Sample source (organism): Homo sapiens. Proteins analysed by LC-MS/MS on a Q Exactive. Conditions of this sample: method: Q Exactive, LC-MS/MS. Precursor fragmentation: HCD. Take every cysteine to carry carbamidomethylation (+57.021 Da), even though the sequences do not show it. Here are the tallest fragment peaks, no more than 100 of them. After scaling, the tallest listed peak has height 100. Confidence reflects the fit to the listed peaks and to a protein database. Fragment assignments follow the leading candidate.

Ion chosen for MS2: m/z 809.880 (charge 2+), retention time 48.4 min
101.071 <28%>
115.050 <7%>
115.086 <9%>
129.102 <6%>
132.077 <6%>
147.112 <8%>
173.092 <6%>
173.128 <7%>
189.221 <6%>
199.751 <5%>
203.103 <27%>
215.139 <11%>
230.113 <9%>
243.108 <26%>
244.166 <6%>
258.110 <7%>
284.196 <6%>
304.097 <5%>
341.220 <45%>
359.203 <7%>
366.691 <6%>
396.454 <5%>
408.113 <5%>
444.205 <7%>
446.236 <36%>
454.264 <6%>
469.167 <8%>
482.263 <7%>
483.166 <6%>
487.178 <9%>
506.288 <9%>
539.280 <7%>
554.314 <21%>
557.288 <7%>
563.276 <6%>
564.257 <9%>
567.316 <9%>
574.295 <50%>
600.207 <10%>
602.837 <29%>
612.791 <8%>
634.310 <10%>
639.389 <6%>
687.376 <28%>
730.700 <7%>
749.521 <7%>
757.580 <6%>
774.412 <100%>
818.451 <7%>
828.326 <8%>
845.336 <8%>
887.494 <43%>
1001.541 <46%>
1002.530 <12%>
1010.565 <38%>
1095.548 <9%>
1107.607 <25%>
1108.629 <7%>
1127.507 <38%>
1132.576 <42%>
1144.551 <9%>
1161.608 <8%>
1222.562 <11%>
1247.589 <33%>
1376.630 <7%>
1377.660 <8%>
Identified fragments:
101.071 → imm(Q)
115.050 → b2
203.103 → y2
230.113 → internal QE-CO
243.108 → b3
258.110 → internal QE
359.203 → y3
446.236 → y4
469.167 → b5-H2O
487.178 → b5
574.295 → y5
600.207 → b6-H2O
687.376 → y6
774.412 → y7
828.326 → b8-NH3
845.336 → b8
887.494 → y8
1001.541 → y9
1132.576 → y10
1247.589 → y11
1376.630 → y12
Peptide: GGQEDMNLSLQSRPS [very high, 99%]
Chemical formula: C64H107N21O26S; Calculated mass: 1617.7417 Da; Intensity explained: 53%; Backbone bonds with an ion: 12 of 14; Protein match: AT-rich interactive domain-containing protein 1A (ARID1A, O14497); Location: 623-637; Precursor neutral mass: 1617.745 Da; Order not fixed by the main ion series: P14-S15